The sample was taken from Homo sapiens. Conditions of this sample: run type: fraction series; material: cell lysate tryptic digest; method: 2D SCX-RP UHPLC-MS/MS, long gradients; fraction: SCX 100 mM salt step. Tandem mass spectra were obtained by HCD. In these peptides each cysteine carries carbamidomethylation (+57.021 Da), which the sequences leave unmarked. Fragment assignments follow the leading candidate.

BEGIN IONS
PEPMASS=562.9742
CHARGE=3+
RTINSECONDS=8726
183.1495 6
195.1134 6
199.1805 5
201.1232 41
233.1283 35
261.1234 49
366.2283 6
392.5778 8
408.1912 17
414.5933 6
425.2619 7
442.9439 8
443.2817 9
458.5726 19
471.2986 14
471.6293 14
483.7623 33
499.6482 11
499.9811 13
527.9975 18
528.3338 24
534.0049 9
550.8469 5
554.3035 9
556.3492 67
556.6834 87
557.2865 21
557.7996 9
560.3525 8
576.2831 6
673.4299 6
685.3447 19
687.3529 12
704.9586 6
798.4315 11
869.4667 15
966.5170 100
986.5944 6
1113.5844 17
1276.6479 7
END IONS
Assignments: {"425.26": "y3", "554.30": "y4", "685.34": "y5", "798.43": "y6", "869.47": "y7", "966.52": "y8", "483.76": "y8^2", "1113.58": "y9", "1276.65": "y10", "687.35": "y11^2", "458.57": "y11^3", "201.12": "b2", "408.19": "internal-PYF", "576.28": "internal-PYFPA"}
Best match: SLLPYFPAIMEHLR (99%)
Explained intensity: 41%
Backbone bonds with an ion: 10 of 13
From protein: Importin-4 (IPO4, Q8TEX9)
Location: 514-527
Organism: Homo sapiens
Measured neutral mass: 1685.901 Da
Residues whose order the peaks leave open: S1-L2, H12-R14